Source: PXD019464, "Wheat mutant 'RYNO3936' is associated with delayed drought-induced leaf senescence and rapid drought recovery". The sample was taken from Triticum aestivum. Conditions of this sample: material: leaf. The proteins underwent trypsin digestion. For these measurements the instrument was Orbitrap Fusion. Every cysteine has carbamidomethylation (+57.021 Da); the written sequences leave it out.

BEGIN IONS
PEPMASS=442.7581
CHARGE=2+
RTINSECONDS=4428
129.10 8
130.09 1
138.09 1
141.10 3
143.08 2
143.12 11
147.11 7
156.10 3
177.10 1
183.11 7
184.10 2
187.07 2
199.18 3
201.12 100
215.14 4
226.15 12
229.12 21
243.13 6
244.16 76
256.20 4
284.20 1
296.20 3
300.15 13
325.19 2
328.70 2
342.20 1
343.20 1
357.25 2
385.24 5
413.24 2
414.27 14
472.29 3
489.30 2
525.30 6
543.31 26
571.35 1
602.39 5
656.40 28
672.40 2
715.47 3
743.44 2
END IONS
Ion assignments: 129.10: y1-H2O; 130.09: y1-NH3; 147.11: y1; 187.07: EG internal; 201.12: a2; 215.14: IE-CO internal; 226.15: y2-H2O; 229.12: b2; 243.13: IE internal; 244.16: y2; 300.15: IEG internal; 328.70: y6++; 342.20: b3; 357.25: y3; 385.24: y7++; 413.24: LIEG internal; 414.27: y4; 525.30: y5-H2O; 543.31: y5; 656.40: y6
First choice: DLIEGLPK
Match confidence: 0.99
Next best: none close
Mods: none; Chemical formula: C40H69N9O13; Monoisotopic mass: 883.5015 Da; Mass error: +0.2 ppm; Backbone bonds with an ion: 7 of 7